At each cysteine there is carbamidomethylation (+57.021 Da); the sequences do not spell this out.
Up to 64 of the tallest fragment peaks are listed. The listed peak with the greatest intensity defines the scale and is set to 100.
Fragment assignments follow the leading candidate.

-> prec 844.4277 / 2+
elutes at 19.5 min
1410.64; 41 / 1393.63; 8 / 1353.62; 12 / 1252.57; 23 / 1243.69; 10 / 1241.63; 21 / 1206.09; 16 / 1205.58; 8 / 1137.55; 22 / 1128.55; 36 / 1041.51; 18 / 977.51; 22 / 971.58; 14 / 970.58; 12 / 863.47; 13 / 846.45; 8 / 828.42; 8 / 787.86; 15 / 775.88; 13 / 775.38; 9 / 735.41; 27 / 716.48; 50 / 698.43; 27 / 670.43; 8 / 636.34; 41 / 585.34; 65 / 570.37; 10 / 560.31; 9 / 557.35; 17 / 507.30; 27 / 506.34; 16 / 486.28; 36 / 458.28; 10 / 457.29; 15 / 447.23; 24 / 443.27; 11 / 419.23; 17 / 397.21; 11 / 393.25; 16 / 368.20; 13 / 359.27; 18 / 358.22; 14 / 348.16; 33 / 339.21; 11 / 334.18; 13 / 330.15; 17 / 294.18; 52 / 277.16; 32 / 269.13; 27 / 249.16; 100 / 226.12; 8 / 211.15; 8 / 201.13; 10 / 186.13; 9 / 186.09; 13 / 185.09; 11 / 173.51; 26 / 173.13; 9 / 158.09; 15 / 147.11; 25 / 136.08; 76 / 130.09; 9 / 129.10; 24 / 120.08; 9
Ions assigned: y1 (147.11) | y3 (397.21) | y10 (1041.51) | y11 (1128.55) | y12 (1241.63) | b2 (185.09) | b3 (348.16) | b4 (447.23) | b5 (560.31) | b9 (846.45) | y1-H2O (129.10) | y1-NH3 (130.09) | b3-H2O (330.15) | b9-H2O (828.42) | a4 (419.23) | Y immonium (136.08)
Matches:
1) PSYVLSGAAMNTVYSK, 0.99
Mods: none
Monoisotopic mass: 1686.8287 Da
Mass error: +7.2 ppm
Cleavages seen: 8 of 15
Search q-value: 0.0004
From protein: Multifunctional protein URA2 (URA2, P07259)
Taxon: Saccharomyces cerevisiae
Observed mass: 1686.841 Da
Order not shown by the fragments: P1-S2, G7-A9, M10-V13, Y14-S15

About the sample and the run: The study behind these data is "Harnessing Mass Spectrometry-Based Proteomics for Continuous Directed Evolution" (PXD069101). The material is from Saccharomyces cerevisiae. Yeast OrthoRep populations carrying the Arabidopsis methionine synthases AtMS1 or AtMS2 were continuously evolved under rising selenomethionine in methionine-free medium. Label-free untargeted proteomics compared evolved with unevolved (starter) populations of each enzyme to assess target enzyme abundance and host methionine metabolic adaptation. Sample conditions: method: nano C18 LC, Orbitrap Fusion DDA, label-free. For digestion, trypsin was used. The data were collected using HCD fragmentation.